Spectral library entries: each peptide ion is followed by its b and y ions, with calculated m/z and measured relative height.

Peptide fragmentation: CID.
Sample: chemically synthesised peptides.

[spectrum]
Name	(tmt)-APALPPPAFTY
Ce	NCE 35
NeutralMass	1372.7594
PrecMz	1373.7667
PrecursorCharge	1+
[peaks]
469.297; I=0.050 = b3
582.381; I=0.250 = b4
598.287; I=0.030 = y5
679.434; I=0.030 = b5
695.340; I=0.160 = y6
792.393; I=1.000 = y7
905.477; I=0.050 = y8
944.577; I=0.020 = b8
1073.567; I=0.170 = y10
1091.645; I=0.060 = b9
1192.693; I=0.090 = b10

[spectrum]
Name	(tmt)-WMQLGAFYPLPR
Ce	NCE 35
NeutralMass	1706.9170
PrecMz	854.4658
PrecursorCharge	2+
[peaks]
272.172; I=0.050 = y2
385.256; I=0.020 = y3
416.250; I=0.450 = b1
482.309; I=0.290 = y4
547.290; I=0.310 = b2
645.372; I=0.240 = y5
646.845; I=0.100 = y11++
675.349; I=0.750 = b3
788.433; I=0.450 = b4
792.440; I=0.270 = y6
845.454; I=0.390 = b5
863.477; I=0.120 = y7
916.491; I=0.420 = b6
920.499; I=1.000 = y8
1033.583; I=0.550 = y9
1063.560; I=0.690 = b7
1161.641; I=0.540 = y10
1226.623; I=0.550 = b8
1292.682; I=0.790 = y11
1323.676; I=0.010 = b9
1436.760; I=0.260 = b10
1533.812; I=0.030 = b11

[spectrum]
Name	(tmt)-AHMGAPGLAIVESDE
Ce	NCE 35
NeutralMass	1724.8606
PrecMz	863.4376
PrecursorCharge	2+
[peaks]
301.207; I=0.010 = b1
350.119; I=0.030 = y3
426.223; I=0.140 = b7++
438.266; I=0.070 = b2
479.162; I=0.030 = y4
482.765; I=0.240 = b8++
518.284; I=1.000 = b9++
569.307; I=0.070 = b3
574.826; I=0.410 = b10++
578.230; I=0.070 = y5
624.360; I=0.300 = b11++
626.328; I=0.090 = b4
688.882; I=0.430 = b12++
691.314; I=0.050 = y6
697.365; I=0.720 = b5
732.398; I=0.080 = b13++
762.352; I=0.040 = y7
789.911; I=0.580 = b14++
794.418; I=0.010 = b6
851.440; I=0.020 = b7
964.524; I=0.190 = b8
1029.510; I=0.360 = y10
1035.561; I=0.260 = b9
1100.547; I=0.020 = y11
1148.645; I=0.390 = b10
1157.568; I=0.030 = y12
1247.713; I=0.160 = b11
1288.609; I=0.020 = y13
1376.756; I=0.020 = b12

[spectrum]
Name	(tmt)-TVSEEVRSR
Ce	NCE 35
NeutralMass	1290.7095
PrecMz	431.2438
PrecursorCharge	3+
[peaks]
175.119; I=0.060 = y1
209.630; I=0.010 = y3++
259.164; I=1.000 = y4++
262.151; I=0.070 = y2
331.218; I=0.060 = b1
388.206; I=0.010 = y6++
418.252; I=0.010 = y3
481.257; I=0.040 = y8++
515.790; I=0.060 = b7++
517.320; I=0.090 = y4
559.306; I=0.100 = b8++
646.363; I=0.170 = y5
775.406; I=0.280 = y6